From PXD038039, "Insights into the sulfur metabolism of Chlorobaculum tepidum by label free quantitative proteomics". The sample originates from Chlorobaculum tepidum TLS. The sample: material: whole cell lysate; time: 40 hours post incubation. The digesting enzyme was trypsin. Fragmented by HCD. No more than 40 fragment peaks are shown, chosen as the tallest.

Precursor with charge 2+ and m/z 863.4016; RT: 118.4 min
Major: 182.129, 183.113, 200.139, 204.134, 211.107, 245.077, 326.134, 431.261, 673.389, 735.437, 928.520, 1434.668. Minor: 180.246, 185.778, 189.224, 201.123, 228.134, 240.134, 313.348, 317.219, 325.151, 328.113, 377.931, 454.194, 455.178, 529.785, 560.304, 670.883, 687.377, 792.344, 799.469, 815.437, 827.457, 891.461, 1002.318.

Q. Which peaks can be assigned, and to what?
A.
y2 +GK	204.134
y3 +I	317.219
y4 +N	431.261
y5 +E	560.304
y6 +L	673.389
y8 +AM[Oxidation]	891.461
b2 +QV	228.134
y8-64	827.457
y13-64	1434.668
b2-17	211.107
b3-18	325.151
b3-17	326.134
b4-18	454.194
b4-17	455.178
a2	200.139

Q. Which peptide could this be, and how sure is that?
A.
1) QVDEESFAM[Oxidation]LENIGK (almost certain, 99%)

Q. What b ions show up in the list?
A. b2.

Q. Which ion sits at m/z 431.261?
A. The signal at m/z 431.261 is annotated y4: the last 4 residues (NIGK), charge 1+.